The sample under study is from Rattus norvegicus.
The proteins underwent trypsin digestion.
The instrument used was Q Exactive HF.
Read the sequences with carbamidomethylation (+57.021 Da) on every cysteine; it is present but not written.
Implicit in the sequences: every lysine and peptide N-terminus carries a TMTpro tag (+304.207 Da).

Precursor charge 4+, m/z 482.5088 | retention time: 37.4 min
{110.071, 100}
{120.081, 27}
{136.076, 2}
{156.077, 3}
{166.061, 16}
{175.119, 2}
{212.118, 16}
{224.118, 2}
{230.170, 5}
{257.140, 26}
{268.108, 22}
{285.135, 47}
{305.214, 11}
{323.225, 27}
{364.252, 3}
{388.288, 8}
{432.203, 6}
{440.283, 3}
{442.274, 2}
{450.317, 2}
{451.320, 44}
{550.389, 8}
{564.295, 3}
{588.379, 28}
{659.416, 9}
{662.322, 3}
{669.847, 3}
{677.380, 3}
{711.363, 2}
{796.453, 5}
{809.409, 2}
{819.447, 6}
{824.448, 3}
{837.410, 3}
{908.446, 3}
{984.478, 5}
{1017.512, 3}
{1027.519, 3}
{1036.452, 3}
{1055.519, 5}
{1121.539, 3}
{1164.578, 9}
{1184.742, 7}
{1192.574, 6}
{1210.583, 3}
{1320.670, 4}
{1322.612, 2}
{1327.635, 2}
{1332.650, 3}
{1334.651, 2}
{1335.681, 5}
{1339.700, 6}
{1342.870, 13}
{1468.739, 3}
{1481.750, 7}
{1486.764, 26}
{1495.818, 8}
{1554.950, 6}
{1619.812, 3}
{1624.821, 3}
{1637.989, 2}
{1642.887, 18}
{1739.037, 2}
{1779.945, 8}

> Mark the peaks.
y1 +K 451.32
y2 +H 588.38
y3 +A 659.42
y4 +C 819.45
y9++ 669.85
y9-H2O 1320.67
Imm-H 110.07
Imm-F 120.08
intact tag 305.21

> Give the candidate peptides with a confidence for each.
FHFGDSLCAHK
Posterior probability: 98%

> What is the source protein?
Mitochondrial-processing peptidase subunit beta (Pmpcb, Q03346), residues 258 to 268.